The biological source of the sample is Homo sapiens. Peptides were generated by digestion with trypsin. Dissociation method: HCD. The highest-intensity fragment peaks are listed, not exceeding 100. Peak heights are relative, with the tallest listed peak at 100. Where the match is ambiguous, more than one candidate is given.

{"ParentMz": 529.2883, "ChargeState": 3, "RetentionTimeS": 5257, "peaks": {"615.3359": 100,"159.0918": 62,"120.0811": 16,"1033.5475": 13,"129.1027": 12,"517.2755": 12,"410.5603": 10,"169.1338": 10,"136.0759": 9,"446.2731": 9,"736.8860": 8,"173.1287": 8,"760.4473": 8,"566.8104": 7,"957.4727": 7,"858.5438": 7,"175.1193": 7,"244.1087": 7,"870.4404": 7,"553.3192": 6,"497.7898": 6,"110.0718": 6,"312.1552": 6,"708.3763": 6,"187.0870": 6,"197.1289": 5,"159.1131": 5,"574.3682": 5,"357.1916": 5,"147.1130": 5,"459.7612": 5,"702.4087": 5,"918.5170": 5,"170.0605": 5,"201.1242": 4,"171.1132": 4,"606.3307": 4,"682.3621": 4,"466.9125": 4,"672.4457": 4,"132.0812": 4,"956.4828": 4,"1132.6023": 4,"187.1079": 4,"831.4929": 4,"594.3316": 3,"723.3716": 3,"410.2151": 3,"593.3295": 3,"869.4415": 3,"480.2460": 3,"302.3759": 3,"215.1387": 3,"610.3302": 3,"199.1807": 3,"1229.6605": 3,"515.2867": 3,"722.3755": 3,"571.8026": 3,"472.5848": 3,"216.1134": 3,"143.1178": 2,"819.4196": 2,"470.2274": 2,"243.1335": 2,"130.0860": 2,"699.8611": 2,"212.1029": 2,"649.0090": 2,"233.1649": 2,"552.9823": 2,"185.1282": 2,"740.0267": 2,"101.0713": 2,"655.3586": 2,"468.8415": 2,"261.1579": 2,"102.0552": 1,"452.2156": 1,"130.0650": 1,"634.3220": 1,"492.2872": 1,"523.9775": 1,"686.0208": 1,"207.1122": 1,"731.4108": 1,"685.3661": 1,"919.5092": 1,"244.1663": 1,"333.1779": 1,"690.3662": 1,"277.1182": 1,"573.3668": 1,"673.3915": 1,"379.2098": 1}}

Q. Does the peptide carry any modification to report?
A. No modification to report.

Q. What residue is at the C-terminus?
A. Residue: arginine (R).

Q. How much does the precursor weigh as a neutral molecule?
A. 1584.843 Da, obtained as 3 × (m/z − 1.00728).

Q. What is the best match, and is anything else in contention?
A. LGWPVDSAWKGITR
Est. probability: 99%

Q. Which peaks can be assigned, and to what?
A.
mz,ion
175.1193,y1
446.2731,y4
574.3682,y5
760.4473,y6
831.4929,y7
918.5170,y8
459.7612,y8++
1033.5475,y9
517.2755,y9++
1132.6023,y10
566.8104,y10++
1229.6605,y11
615.3359,y11++
410.5603,y11+++
708.3763,y12++
472.5848,y12+++
736.8860,y13++
171.1132,b2
357.1916,b3
553.3192,b5
606.3307,y11-H2O++
699.8611,y12-NH3++
143.1178,a2
169.1338,int PV-CO
197.1289,int PV
215.1387,int IT
216.1134,int GW-CO
244.1087,int GW
312.1552,int PVD
470.2274,int PVDSA
159.0918,W immonium